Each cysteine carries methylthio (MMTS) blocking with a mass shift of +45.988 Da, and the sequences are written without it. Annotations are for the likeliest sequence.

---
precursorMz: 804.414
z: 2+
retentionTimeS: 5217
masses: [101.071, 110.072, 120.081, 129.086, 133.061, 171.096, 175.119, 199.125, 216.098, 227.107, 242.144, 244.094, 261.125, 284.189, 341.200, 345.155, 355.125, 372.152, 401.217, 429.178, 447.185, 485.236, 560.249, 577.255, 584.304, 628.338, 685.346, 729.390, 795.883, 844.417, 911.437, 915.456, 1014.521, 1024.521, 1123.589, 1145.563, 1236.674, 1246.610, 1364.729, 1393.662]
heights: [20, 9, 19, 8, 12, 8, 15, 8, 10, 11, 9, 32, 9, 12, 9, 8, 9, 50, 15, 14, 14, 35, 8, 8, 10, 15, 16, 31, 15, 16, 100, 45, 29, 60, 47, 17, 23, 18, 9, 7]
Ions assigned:
- imm(Q), 101.071
- imm(H), 110.072
- imm(F), 120.081
- y1, 175.119
- a2, 216.098
- b2, 244.094
- b3-NH3, 355.125
- b3, 372.152
- y3, 401.217
- b4, 485.236
- b5, 584.304
- y5, 685.346
- y7, 911.437
- y8, 1024.521
- y9, 1123.589
- y10, 1236.674
- y11, 1364.729
Candidate: DQQLVLPEHFPER - almost certain, 99%
Protein's organism: Gallus gallus; Observed mass: 1606.813 Da; Residues whose order the peaks leave open: D1-Q2, P7-E8, H9-F10, P11-E12
Looks chimeric with: QSFTMVADTPENLR/2 at m/z 804.89, with y5 628.338, y6 729.390, y7 844.417, y8 915.456, y9 1014.521, y10 1145.563, y11 1246.610

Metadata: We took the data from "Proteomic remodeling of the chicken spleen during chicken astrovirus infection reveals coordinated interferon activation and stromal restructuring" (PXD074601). Taxon: Gallus gallus. Experimental condition: strain: specific-pathogen-free White Leghorn; material: spleen; time: 4 days post-infection. Enzyme used for proteolysis: trypsin. Instrument: Q Exactive.